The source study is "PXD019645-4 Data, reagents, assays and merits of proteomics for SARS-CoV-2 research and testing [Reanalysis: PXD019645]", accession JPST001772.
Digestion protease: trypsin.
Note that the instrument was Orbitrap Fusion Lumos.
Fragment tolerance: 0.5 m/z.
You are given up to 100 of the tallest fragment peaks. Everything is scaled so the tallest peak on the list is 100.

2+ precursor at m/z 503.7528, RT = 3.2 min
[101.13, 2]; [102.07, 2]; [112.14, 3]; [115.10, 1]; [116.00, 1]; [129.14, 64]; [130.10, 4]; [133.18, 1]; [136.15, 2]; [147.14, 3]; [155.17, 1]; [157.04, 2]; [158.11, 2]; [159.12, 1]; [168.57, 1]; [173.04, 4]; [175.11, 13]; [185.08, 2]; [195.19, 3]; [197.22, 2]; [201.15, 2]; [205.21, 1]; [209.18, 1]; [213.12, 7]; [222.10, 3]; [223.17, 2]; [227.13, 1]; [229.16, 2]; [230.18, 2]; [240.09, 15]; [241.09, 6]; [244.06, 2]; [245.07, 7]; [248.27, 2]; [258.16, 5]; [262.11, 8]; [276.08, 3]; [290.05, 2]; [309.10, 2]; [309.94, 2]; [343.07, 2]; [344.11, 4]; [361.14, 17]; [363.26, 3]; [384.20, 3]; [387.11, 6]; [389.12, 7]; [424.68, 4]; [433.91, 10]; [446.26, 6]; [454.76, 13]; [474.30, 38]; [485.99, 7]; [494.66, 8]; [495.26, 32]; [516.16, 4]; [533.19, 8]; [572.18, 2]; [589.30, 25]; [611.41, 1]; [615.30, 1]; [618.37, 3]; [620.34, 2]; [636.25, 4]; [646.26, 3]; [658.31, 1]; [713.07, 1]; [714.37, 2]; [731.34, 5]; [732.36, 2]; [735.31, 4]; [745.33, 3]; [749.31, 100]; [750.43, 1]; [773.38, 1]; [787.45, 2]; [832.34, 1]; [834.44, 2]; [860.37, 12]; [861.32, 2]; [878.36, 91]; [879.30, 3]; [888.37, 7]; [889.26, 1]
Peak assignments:
175.11  y1+
262.11  y2+
361.14  y3+
474.30  y4+
589.30  y5+
749.31  y6+
878.36  y7+
258.16  b2+
533.19  b4+
646.26  b5+
745.33  b6+
157.04  y1-H2O+
158.11  y1-NH3+
245.07  y2-NH3+
344.11  y3-NH3+
731.34  y6-H2O+
860.37  y7-H2O+
240.09  b2-H2O+
516.16  b4-NH3+
750.43  y6+ isotope
879.30  y7+ isotope
ID: KEC[Carbamidomethyl]DIVSR (firm)
Elemental formula: C40H71N13O15S
Calculated monoisotopic mass: 1005.4913 Da
Error: -0.3 ppm
Neutral mass: 1005.491 Da
Residues the ladder does not order: none